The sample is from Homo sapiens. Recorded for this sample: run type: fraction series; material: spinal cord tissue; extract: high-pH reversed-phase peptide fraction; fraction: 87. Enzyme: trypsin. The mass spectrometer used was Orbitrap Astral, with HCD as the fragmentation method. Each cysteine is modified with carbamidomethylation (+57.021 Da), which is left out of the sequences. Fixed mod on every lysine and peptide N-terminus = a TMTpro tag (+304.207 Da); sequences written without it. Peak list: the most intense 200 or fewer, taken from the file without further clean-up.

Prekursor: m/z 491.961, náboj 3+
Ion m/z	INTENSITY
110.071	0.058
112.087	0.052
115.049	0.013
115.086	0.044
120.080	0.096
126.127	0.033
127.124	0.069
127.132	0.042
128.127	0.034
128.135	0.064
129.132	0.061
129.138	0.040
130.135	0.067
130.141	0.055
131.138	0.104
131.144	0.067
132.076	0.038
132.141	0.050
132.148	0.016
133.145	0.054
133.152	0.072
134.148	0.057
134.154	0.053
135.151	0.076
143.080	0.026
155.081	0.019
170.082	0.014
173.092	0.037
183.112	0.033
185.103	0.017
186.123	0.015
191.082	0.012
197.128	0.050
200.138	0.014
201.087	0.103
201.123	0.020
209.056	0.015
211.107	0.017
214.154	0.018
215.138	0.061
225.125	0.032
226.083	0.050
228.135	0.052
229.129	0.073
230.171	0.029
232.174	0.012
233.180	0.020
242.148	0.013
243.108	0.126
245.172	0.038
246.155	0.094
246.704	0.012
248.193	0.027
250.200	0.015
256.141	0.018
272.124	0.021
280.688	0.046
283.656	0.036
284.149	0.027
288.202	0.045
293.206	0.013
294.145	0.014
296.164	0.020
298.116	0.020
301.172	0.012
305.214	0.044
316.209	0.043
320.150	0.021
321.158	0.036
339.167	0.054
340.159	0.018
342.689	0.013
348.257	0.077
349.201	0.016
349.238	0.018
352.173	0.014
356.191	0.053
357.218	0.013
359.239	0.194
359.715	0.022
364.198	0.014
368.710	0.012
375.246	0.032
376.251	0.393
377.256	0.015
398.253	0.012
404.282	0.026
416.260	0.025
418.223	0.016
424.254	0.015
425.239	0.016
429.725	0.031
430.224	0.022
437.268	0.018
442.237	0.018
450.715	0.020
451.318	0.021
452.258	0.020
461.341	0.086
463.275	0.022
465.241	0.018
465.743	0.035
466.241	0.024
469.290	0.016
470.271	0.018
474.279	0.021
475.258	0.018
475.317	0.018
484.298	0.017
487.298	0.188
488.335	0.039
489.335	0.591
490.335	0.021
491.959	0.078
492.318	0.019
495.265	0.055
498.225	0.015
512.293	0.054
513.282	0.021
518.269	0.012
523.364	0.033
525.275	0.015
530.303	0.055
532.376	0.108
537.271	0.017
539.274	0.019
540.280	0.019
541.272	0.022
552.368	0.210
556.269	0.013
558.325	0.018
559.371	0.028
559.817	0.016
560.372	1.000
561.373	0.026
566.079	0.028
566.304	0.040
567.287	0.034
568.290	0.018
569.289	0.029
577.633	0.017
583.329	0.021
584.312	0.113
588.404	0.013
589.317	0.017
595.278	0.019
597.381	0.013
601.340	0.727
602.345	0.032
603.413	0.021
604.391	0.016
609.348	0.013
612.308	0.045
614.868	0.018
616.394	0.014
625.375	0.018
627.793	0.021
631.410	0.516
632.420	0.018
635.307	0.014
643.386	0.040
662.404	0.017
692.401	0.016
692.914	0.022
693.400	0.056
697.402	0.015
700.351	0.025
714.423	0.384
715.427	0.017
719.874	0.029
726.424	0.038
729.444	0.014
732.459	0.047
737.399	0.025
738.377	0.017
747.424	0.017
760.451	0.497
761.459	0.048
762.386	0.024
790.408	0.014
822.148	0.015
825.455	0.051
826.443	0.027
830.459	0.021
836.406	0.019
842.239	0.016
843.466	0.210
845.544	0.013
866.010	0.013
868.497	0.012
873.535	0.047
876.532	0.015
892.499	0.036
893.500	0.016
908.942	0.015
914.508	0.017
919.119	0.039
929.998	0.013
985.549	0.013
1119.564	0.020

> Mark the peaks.
246.155	y2+
359.239	y3+
487.298	y4+
601.340	y5+
301.172	y5++
714.423	y6+
843.466	y7+
914.508	y8+
985.549	y9+
376.251	b1+
489.335	b2+
560.372	b3+
631.410	b4+
760.451	b5+
873.535	b6+
692.914	b10++
229.129	y2-NH3+
469.290	y4-H2O+
470.271	y4-NH3+
584.312	y5-NH3+
697.402	y6-NH3+
349.201	y6-NH3++
825.455	y7-H2O+
826.443	y7-NH3+
348.257	a1+
461.341	a2+
532.376	a3+
603.413	a4+
732.459	a5+
845.544	a6+
491.959	parent+++
115.086	int. AA-CO
143.080	int. AA
173.092	int. AE-CO
200.138	int. LN-CO
201.087	int. AE
214.154	int. QL-CO
228.135	int. LN
242.148	int. QL
243.108	int. NQ
272.124	int. AAE
356.191	int. LNQ
398.253	int. QLR
512.293	int. NQLR
112.087	imm. R-NH3
305.214	intact tag
126.127	reporter
127.124	reporter
127.132	reporter
128.127	reporter
128.135	reporter
129.132	reporter
129.138	reporter
130.135	reporter
130.141	reporter
131.138	reporter
131.144	reporter
132.141	reporter
132.148	reporter
133.145	reporter
133.152	reporter
134.148	reporter
134.154	reporter
135.151	reporter
377.256	b1+ iso1
490.335	b2+ iso1
561.373	b3+ iso1
602.345	y5+ iso1
715.427	y6+ iso1
761.459	b5+ iso1

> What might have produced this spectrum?
#1 ALAAELNQLRA: 99%

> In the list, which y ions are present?
y2, y3, y4, y5, y6, y7, y8 and y9.

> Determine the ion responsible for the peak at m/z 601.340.
m/z 601.340 represents y5+, namely the last 5 residues (NQLRA), charge 1+.

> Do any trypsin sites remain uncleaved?
Missed sites: 1, after R10.